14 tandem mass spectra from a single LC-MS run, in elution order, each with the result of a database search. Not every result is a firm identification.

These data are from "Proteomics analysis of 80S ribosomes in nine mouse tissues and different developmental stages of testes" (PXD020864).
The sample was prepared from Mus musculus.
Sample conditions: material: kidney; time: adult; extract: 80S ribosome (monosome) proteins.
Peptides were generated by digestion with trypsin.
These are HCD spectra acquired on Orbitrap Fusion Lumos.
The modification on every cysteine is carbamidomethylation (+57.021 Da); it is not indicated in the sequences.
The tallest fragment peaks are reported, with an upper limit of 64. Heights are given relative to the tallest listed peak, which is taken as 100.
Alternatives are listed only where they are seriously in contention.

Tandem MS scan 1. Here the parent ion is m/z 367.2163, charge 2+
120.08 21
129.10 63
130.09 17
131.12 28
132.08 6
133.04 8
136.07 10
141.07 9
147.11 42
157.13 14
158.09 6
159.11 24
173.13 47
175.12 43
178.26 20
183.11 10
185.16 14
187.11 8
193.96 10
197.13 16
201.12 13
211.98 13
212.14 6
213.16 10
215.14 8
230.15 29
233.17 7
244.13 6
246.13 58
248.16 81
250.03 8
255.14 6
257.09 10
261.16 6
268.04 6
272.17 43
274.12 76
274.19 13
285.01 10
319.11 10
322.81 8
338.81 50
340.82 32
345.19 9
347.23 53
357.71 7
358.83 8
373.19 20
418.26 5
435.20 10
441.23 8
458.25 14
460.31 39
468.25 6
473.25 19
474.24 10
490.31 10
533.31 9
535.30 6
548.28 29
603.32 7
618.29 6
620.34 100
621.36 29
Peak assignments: nothing assigned
First choice: no peptide assigned

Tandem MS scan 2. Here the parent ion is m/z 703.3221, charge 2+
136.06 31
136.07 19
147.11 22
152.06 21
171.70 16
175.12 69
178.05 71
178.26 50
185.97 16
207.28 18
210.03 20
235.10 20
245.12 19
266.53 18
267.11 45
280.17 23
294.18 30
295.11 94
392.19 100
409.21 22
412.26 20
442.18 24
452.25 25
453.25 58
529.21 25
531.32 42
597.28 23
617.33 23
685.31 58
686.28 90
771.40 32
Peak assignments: nothing assigned
First choice: no confident match

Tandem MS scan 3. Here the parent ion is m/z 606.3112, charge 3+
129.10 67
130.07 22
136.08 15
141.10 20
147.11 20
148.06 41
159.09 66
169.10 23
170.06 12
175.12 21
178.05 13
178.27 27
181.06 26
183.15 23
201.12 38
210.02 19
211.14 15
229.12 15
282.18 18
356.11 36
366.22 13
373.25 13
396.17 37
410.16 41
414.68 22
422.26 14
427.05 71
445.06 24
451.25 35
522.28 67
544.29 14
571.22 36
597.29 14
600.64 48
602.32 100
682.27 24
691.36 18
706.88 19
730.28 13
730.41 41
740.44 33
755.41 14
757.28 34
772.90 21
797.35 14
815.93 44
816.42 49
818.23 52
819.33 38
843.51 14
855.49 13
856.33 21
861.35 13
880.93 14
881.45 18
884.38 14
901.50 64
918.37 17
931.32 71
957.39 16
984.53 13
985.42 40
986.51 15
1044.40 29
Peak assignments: 175.12 y_1 +R, 373.25 y_3 +VV, 602.32 y_6 +GGD, 730.41 y_7 +K, 843.51 y_8 +L, 422.26 y_8^2, 815.93 y_15^2, 544.29 y_15^3, 861.35 b_7, 957.39 b_8-NH3, 600.64 parent-NH3^3, 159.09 immonium W, 816.42 y_15^2 isotope
First choice: WSDNKDDILKGGDVVR
Conf.: probable, 90%
Calculated monoisotopic mass: 1815.9115 Da
Explained intensity: 24%
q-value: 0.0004
From protein: Inositol 1,4,5-trisphosphate-gated calcium channel ITPR1 (Itpr1, P11881)
Species: Mus musculus
Stretches of unproven order: S2-D7, G11-D13

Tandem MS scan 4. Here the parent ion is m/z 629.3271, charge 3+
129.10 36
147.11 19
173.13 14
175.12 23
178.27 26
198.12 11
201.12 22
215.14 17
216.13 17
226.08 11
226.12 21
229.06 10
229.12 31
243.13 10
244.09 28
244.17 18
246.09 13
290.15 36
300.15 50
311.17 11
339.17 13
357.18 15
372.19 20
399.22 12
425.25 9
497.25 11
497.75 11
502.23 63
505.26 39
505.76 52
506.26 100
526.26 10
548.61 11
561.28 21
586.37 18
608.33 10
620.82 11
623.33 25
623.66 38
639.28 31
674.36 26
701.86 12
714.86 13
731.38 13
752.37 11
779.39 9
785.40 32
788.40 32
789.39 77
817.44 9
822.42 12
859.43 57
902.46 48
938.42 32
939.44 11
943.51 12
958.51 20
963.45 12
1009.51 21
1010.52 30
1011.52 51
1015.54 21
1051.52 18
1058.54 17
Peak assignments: 175.12 y_1 +R, 290.15 y_2 +D, 502.23 y_4 +PD, 639.28 y_5 +H, 752.37 y_6 +L, 1051.52 y_9 +IGE, 526.26 y_9^2, 714.86 y_12^2 +TYI, 822.42 y_14^2 +SK, 548.61 y_14^3, 243.13 b_2 +EL, 215.14 a_2, 623.33 parent-H2O^3, 623.66 parent-NH3^3
First choice: ELSKTYIIGELHPDDR
Conf.: confident, 99%
Calculated monoisotopic mass: 1884.9581 Da
Explained intensity: 21%
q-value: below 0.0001
From protein: Cytochrome b5 (Cyb5a, P56395)
Species: Mus musculus
Stretches of unproven order: E1-L2, S3-K4, T5-I7, I8-E10, P13-D14
Probable co-eluting peptide: DLAVAGPEMQVK, charge 2, m/z 629.33; its peaks: 147.11 y_1, 229.12 b_2, 300.15 b_3, 399.22 b_4, 788.40 y_7, 859.43 y_8, 958.51 y_9

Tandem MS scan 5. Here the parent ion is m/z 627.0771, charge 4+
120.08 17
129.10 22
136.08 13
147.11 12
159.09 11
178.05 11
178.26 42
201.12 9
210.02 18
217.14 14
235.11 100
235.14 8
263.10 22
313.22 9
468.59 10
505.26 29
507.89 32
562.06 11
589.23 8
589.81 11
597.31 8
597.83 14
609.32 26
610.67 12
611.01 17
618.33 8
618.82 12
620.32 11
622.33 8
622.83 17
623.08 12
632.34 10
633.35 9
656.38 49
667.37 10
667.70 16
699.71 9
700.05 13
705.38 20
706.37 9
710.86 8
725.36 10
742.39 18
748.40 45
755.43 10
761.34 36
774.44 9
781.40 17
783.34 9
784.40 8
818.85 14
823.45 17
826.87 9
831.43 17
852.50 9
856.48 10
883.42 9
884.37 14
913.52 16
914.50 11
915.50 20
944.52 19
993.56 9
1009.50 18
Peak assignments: 147.11 y_1 +K, 632.34 y_5, 831.43 y_7 +AQ, 944.52 y_8 +L, 597.83 y_10^2 +HL, 633.35 y_11^2 +A, 915.50 y_16^2, 610.67 y_16^3, 667.37 y_18^3 +GI, 705.38 y_19^3 +N, 748.40 y_20^3 +E, 263.10 b_2 +DF, 781.40 b_14^2, 706.37 b_19^3, 129.10 y_1-H2O, 742.39 y_6-H2O, 235.11 a_2, 622.83 parent-NH3^4, 120.08 immonium F, 611.01 y_16^3 isotope, 623.08 parent-NH3^4 isotope, 667.70 y_18^3 isotope
First choice: DFENGIGKELHAHLLAQDKQNK
Conf.: confident, 98%
Calculated monoisotopic mass: 2504.2772 Da
Explained intensity: 43%
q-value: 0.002
From protein: Carnitine O-palmitoyltransferase 2, mitochondrial (Cpt2, P52825)
Species: Mus musculus
Stretches of unproven order: D1-F2, G5-I6, G7-H11, H13-L14, A16-Q17, D18-K19, Q20-N21

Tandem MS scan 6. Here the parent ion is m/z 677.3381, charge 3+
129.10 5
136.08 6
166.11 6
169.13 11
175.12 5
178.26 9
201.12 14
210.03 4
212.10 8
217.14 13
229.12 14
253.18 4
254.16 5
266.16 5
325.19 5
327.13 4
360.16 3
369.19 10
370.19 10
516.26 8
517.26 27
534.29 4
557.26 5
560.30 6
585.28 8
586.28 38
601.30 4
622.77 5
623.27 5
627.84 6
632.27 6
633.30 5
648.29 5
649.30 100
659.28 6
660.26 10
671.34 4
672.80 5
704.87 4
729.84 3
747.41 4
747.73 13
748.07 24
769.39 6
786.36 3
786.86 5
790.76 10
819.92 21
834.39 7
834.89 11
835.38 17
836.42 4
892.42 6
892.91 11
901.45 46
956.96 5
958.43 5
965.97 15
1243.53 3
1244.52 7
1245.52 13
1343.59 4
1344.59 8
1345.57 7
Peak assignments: 175.12 y_1 +R, 704.87 y_11^2, 769.39 y_12^2 +E, 819.92 y_13^2 +T, 901.45 y_14^2 +Y, 601.30 y_14^3, 965.97 y_15^2 +E, 229.12 b_2 +VE, 633.30 b_10^2, 956.96 y_15-H2O^2, 201.12 a_2, 136.08 immonium Y
First choice: VEYTEEERKTWGTVFR
Conf.: probable, 90%
Calculated monoisotopic mass: 2028.9905 Da
Explained intensity: 22%
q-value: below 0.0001
From protein: Phenylalanine-4-hydroxylase (Pah, P16331)
Species: Mus musculus
Stretches of unproven order: E6-T10, W11-F15

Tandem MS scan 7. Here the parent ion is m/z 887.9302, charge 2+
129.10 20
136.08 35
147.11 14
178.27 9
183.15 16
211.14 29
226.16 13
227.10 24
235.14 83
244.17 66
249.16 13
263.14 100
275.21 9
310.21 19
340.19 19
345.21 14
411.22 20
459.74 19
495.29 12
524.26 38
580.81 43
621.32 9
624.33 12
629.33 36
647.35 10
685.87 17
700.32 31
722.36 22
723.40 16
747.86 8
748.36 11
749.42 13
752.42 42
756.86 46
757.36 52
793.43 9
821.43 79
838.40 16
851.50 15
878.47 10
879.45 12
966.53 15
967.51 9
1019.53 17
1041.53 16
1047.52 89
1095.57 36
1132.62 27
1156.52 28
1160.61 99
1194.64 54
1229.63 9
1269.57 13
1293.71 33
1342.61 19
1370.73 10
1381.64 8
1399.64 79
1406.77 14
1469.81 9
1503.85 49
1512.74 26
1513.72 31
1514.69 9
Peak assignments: 147.11 y_1 +K, 244.17 y_2 +P, 345.21 y_3 +T, 621.32 y_5 +EF, 749.42 y_6 +K, 878.47 y_7 +E, 1041.53 y_8 +Y, 1342.61 y_11 +GED, 1399.64 y_12 +G, 700.32 y_12^2, 1512.74 y_13 +I, 756.86 y_13^2, 838.40 y_14^2 +Y, 263.14 b_2 +VY, 129.10 y_1-H2O, 226.16 y_2-H2O, 1381.64 y_12-H2O, 747.86 y_13-H2O^2, 748.36 y_13-NH3^2, 235.14 a_2, 136.08 immonium Y, 757.36 y_13^2 isotope
First choice: VYIGGEDYEKEFTPK
Conf.: confident, 99%
Calculated monoisotopic mass: 1773.8461 Da
Explained intensity: 39%
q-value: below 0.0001
From protein: Indolethylamine N-methyltransferase (Inmt, P40936)
Species: Mus musculus
Stretches of unproven order: G5-D7, E11-F12

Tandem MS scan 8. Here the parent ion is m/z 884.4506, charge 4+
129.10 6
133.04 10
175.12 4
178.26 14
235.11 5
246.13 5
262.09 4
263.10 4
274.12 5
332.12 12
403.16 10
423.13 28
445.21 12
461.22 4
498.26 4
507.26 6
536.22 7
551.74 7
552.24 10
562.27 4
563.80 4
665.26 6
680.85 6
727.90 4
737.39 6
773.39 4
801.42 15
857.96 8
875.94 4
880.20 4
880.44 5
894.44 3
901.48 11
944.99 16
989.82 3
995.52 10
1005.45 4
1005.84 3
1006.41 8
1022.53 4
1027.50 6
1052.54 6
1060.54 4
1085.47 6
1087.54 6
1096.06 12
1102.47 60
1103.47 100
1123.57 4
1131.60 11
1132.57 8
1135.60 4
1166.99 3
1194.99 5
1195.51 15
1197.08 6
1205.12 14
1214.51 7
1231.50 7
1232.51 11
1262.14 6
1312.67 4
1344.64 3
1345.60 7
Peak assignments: 175.12 y_1 +R, 680.85 y_12^2, 737.39 y_13^2 +I, 801.42 y_14^2 +Q, 857.96 y_15^2 +L, 901.48 y_16^2 +S, 944.99 y_17^2 +S, 995.52 y_18^2 +T, 1052.54 y_19^2 +N, 1096.06 y_20^2 +S, 1205.12 y_22^2 +FA, 507.26 b_9^2, 563.80 b_10^2 +I, 773.39 b_14^2, 1087.54 y_20-NH3^2, 894.44 b_8-H2O, 498.26 b_9-H2O^2, 880.20 parent-NH3^4
First choice: LDKFAAEHTIFASNTSSLQITNIANATTRQDR
Conf.: probable, 90%
Calculated monoisotopic mass: 3533.7863 Da
Explained intensity: 23%
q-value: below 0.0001
From protein: Hydroxyacyl-coenzyme A dehydrogenase, mitochondrial (Hadh, Q61425)
Species: Mus musculus
Stretches of unproven order: L1-T9, F11-A12, T21-D31

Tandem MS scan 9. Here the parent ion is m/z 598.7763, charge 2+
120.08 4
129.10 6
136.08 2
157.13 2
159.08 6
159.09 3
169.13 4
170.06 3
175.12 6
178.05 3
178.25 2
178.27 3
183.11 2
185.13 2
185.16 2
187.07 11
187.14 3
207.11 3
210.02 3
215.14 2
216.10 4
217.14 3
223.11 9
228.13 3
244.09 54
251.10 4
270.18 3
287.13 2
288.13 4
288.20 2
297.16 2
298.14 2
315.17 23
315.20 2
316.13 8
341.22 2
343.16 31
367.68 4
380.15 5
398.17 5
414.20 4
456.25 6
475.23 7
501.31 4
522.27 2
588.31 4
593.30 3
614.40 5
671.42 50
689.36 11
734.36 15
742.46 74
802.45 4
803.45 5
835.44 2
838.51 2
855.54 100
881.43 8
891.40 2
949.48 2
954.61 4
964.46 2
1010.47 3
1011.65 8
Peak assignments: 175.12 y_1 +R, 734.36 y_6, 367.68 y_6^2, 881.43 y_7 +F, 1010.47 y_8 +E, 316.13 b_2 +WE, 288.13 a_2, 120.08 immonium F, 159.09 immonium W
First choice: WEFPNFNSR
Conf.: possible, 50%
Probable co-eluting peptide: DAGVIAGLNVLR, charge 2, m/z 599.35; its peaks: 187.07 b_2, 244.09 b_3, 288.20 y_2, 343.16 b_4, 456.25 b_5, 501.31 y_4, 614.40 y_5, 671.42 y_6, 742.46 y_7, 855.54 y_8, 954.61 y_9

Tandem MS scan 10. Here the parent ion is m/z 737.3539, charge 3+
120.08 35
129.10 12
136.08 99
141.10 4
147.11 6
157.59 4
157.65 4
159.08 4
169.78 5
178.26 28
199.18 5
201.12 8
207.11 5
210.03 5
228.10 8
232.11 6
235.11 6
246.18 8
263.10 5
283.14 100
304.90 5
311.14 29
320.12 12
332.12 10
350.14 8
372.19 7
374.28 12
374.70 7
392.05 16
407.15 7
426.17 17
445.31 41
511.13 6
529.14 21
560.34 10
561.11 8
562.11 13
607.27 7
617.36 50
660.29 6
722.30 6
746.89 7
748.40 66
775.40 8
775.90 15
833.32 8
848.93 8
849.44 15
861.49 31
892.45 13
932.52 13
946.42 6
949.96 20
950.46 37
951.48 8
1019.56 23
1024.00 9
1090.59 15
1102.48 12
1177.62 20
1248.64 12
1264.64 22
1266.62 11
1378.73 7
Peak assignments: nothing assigned
First choice: unknown

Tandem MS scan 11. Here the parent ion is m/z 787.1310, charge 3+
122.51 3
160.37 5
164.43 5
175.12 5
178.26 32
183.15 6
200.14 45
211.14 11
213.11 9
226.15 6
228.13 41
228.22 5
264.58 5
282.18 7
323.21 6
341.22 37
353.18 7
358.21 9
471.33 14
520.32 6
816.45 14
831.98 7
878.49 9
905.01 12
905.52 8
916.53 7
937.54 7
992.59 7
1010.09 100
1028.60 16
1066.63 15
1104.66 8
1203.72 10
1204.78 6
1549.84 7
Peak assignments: 471.33 y_4, 816.45 y_7 +SEE, 1028.60 y_9 +LV, 905.01 y_16^2, 1010.09 y_18^2 +PL, 1066.63 y_19^2 +L, 228.13 b_2 +NL, 341.22 b_3 +L, 323.21 b_3-H2O, 200.14 a_2, 183.15 int LP-CO, 211.14 int LP, 226.15 int PK, 358.21 int PLF
First choice: NLLPLFVGHNLLLVSEEPKVK
Conf.: probable, 90%
Calculated monoisotopic mass: 2358.3675 Da
Explained intensity: 66%
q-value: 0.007
From protein: Large ribosomal subunit protein uL10m (Mrpl10, Q3TBW2)
Species: Mus musculus
Stretches of unproven order: N1-L2, P4-L5, F6-L12, L13-V14, S15-E17, P18-K21

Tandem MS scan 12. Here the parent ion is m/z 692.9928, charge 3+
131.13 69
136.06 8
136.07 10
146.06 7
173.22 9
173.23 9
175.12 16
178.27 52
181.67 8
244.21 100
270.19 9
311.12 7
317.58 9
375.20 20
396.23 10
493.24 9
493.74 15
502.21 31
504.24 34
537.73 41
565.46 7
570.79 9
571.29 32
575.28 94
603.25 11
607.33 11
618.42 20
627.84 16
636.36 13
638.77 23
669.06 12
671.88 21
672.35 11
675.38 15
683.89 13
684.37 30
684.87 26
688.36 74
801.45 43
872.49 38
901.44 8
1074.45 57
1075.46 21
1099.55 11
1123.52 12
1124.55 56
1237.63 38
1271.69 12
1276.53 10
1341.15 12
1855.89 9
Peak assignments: 175.12 y_1 +R, 375.20 y_3 +AE, 504.24 y_4 +E, 575.28 y_5 +A, 688.36 y_6 +L, 801.45 y_7 +L, 872.49 y_8 +A, 502.21 b_9^2, 1074.45 b_10 +A, 537.73 b_10^2, 603.25 b_11^2 +M, 1276.53 b_12 +A, 638.77 b_12^2, 146.06 a_1
First choice: [Acetyl]-MDNSGKQAEAMALLAEAER
Conf.: confident, 99%
Calculated monoisotopic mass: 2075.9616 Da
Explained intensity: 40%
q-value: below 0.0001
From protein: Alpha-soluble NSF attachment protein (Napa, Q9DB05)
Species: Mus musculus
Stretches of unproven order: M1-E9, A17-E18

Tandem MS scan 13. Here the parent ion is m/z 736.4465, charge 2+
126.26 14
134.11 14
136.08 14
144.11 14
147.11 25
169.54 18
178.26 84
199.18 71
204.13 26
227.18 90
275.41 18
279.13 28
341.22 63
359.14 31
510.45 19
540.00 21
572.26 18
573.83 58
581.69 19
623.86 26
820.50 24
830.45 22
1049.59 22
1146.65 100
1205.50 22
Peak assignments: 147.11 y_1 +K, 204.13 y_2 +G, 820.50 y_8, 1049.59 y_10 +TQ, 1146.65 y_11 +P, 573.83 y_11^2, 227.18 b_2 +LL, 199.18 a_2, 341.22 int VGAI, 136.08 immonium Y
First choice: LLVPTQYVGAIIGK
Conf.: probable, 90%
Calculated monoisotopic mass: 1470.8810 Da
Explained intensity: 57%
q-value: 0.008
From protein: Insulin-like growth factor 2 mRNA-binding protein 1 (Igf2bp1, O88477)
Species: Mus musculus
Stretches of unproven order: T5-Q6, Y7-I12

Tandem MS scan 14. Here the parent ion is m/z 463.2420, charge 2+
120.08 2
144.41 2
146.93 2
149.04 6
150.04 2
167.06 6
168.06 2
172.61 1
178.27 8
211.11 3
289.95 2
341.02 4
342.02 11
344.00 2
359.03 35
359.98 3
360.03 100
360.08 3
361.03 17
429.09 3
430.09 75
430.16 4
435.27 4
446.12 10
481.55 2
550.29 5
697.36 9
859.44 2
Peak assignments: 435.27 y_3 +LFR, 550.29 y_4 +D, 697.36 y_5 +F, 211.11 b_2-H2O, 120.08 immonium F
First choice: [Acetyl]-SVFDLFR
Conf.: likely, 80%